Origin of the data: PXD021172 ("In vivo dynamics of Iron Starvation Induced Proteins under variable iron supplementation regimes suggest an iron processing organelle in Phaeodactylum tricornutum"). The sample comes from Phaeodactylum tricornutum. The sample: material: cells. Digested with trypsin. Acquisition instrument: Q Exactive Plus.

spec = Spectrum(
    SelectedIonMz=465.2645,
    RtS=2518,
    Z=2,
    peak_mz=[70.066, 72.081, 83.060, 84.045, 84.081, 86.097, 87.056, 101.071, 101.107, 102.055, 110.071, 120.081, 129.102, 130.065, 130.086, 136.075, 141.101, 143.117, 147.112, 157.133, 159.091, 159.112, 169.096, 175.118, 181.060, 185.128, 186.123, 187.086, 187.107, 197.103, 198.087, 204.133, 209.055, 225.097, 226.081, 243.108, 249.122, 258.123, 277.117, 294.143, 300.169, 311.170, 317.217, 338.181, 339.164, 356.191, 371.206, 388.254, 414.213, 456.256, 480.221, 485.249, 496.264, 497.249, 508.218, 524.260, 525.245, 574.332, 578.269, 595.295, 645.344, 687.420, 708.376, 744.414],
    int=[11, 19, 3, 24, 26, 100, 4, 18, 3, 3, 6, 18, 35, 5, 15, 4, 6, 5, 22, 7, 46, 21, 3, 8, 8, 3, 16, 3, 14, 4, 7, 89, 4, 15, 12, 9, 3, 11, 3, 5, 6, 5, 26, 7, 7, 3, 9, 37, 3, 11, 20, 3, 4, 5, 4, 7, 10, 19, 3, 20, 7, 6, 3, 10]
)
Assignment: QNLWAIGK
Confidence: secure
Chemical formula: C43H68N12O11; Theoretical neutral mass: 928.5131 Da; Share of listed intensity explained: 76%; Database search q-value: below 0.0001; Source protein: Xaa-Pro aminopeptidase (PHATRDRAFT_11174, B7FVG8); Protein's organism: Phaeodactylum tricornutum; Neutral mass: 928.514 Da; Stretches of unproven order: Q1-N2
Annotated peaks:
| m/z | ion |
|---|---|
| 86.097 | immonium L/I |
| 204.133 | y2 |
| 159.091 | immonium W |
| 388.254 | y4 |
| 129.102 | y1-H2O |
| 84.081 | immonium K-NH3 |
| 317.217 | y3 |
| 84.045 | immonium Q-NH3 |
| 147.112 | y1 |
| 595.295 | b5-H2O |
| 574.332 | y5 |
| 101.071 | a1 |
| 186.123 | y2-H2O |
| 225.097 | b2-H2O |
| 130.086 | y1-NH3 |
| 187.107 | y2-NH3 |
| 226.081 | b2-NH3 |
| 456.256 | precursor-H2O^2 |
| 258.123 | internal WA |
| 525.245 | b4-NH3 |
| 371.206 | internal LWA |
| 243.108 | b2 |
| 157.133 | internal AI-CO |
| 524.260 | b4-H2O |
| 339.164 | b3-NH3 |
| 338.181 | b3-H2O |
| 300.169 | internal LW |
| 687.420 | y6 |
| 87.056 | immonium N |
| 101.107 | immonium K |
| 708.376 | b6-H2O |
| 185.128 | internal AI |
| 485.249 | internal NLWA |
| 356.191 | b3 |
| 414.213 | internal NLW |